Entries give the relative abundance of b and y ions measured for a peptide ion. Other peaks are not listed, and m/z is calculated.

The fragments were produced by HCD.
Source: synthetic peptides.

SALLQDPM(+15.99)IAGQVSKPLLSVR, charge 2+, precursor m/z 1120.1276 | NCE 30
[159.08, 5] b2 | [175.12, 23] y1 | [272.16, 79] b3 | [361.22, 24] y3 |
[385.24, 31] b4 | [474.30, 12] y4 | [513.30, 11] b5 | [628.33, 25] b6 |
[684.44, 100] y6 | [806.47, 60] y15 2+ | [812.54, 18] y7 | [899.57, 34] y8 |
[998.64, 18] y9 | [1056.54, 16] b10 | [1183.72, 46] y11 | [1254.75, 38] y12 |
[1611.93, 22] y15

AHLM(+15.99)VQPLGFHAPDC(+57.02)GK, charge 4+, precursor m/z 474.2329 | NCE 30
[147.11, 5] y1 | [204.13, 7] y2 | [209.10, 15] b2 | [235.12, 14] b4 2+ |
[284.65, 6] b5 2+ | [288.63, 4] y5 2+ | [322.19, 25] b3 | [324.14, 3] y6 2+ |
[348.68, 5] b6 2+ | [364.16, 27] y3 | [392.67, 14] y7 2+ | [400.19, 7] y11 3+ |
[466.21, 3] y8 2+ | [469.22, 84] b4 | [479.19, 3] y4 | [494.72, 29] y9 2+ |
[551.26, 24] y10 2+ | [568.29, 38] b5 | [576.24, 50] y5 | [599.79, 100] y11 2+ |
[647.28, 29] y6 | [696.35, 8] b6 | [784.34, 18] y7 | [931.41, 3] y8 |
[988.43, 16] y9 | [1101.51, 5] y10

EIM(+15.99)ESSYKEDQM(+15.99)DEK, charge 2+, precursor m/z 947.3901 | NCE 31
[147.11, 31] y1 | [243.13, 31] b2 | [276.16, 100] y2 | [390.17, 33] b3 |
[391.18, 32] y3 | [519.21, 19] b4 | [538.22, 18] y4 | [606.24, 11] b5 |
[644.77, 7] y10 2+ | [666.28, 30] y5 | [688.29, 14] y11 2+ | [752.81, 15] y12 2+ |
[781.30, 22] y6 | [826.33, 46] y13 2+ | [910.35, 35] y7 | [1038.44, 35] y8 |
[1113.48, 8] b9 | [1201.50, 26] y9 | [1228.50, 18] b10 | [1288.54, 25] y10 |
[1375.57, 42] y11 | [1504.61, 18] y12 | [1618.62, 8] b13

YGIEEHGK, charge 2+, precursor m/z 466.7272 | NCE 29
[147.11, 2] y1 | [204.13, 10] y2 | [221.09, 30] b2 | [334.18, 4] b3 |
[341.19, 23] y3 | [356.68, 18] y6 2+ | [385.20, 17] y7 2+ | [463.22, 2] b4 |
[470.24, 17] y4 | [592.26, 1] b5 | [599.28, 53] y5 | [712.36, 34] y6 |
[729.32, 2] b6 | [769.38, 100] y7

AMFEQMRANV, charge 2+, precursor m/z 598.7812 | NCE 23
[203.08, 46] b2 | [350.15, 29] b3 | [459.27, 24] y4 | [497.74, 74] y8 2+ |
[718.37, 62] y6 | [847.41, 62] y7 | [894.40, 23] b7 | [965.43, 12] b8 |
[994.48, 100] y8

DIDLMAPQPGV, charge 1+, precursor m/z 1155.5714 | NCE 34
[118.09, 1] y1 | [175.11, 4] y2 | [229.12, 8] b2 | [272.16, 100] y3 |
[344.15, 25] b3 | [400.22, 2] y4 | [457.23, 17] b4 | [497.27, 18] y5 |
[568.31, 7] y6 | [588.27, 6] b5 | [659.31, 6] b6 | [699.35, 1] y7 |
[756.36, 1] b7 | [884.42, 1] b8 | [981.47, 1] b9

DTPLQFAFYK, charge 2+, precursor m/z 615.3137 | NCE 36
[147.11, 42] y1 | [217.08, 29] b2 | [310.18, 69] y2 | [314.13, 3] b3 |
[457.24, 54] y3 | [507.28, 34] y8 2+ | [528.28, 45] y4 | [675.35, 77] y5 |
[803.41, 100] y6 | [916.49, 77] y7 | [1013.55, 47] y8